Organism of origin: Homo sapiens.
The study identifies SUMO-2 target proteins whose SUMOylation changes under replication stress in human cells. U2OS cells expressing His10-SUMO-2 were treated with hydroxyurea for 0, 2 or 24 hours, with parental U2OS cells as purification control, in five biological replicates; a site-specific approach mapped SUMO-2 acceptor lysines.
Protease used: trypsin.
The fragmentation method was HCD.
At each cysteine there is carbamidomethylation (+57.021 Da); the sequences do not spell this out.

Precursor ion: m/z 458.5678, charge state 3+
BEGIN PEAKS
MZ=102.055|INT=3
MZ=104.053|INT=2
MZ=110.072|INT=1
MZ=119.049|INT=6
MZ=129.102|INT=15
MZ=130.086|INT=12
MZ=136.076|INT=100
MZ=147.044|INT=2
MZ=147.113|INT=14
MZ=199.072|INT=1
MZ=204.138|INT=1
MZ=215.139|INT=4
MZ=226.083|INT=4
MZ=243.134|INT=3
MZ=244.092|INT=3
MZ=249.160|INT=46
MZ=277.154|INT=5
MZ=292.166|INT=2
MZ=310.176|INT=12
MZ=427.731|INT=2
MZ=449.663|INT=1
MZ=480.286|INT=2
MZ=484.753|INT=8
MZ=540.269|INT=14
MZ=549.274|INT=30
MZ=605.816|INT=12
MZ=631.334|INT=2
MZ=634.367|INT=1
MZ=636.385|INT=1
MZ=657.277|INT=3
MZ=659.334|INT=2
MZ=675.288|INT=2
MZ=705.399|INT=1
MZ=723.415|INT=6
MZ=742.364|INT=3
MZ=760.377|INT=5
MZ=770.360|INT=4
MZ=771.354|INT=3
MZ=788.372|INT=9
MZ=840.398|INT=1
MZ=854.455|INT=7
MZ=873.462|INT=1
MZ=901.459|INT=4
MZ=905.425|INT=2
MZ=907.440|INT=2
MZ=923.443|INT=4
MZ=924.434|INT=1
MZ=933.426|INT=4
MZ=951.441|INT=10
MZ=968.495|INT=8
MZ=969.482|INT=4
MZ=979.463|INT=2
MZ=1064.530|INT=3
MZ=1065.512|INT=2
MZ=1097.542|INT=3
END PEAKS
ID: YIENMSRGIYK
Estimated probability: 99%
Mods: none; Monoisotopic mass: 1372.6809 Da; Precursor mass error: +0.5 ppm; Species: Homo sapiens; Order taken from the database: none
Marked peaks: y1 147.113, y2 310.176, y4 480.286, y5 636.385, y6 723.415, y7 854.455, y7++ 427.731, y8 968.495, y8++ 484.753, y9 1097.542, y9++ 549.274, y10++ 605.816, b2 277.154, b8 951.441, b9 1064.530, y1-H2O 129.102, y1-NH3 130.086, y2-H2O 292.166, y6-H2O 705.399, y9-H2O++ 540.269, b8-H2O 933.426, a2 249.160, a8 923.443, internal IE-CO 215.139, internal EN-H2O 226.083, internal IE 243.134, internal EN 244.092, E immonium 102.055, M immonium 104.053, Y immonium 136.076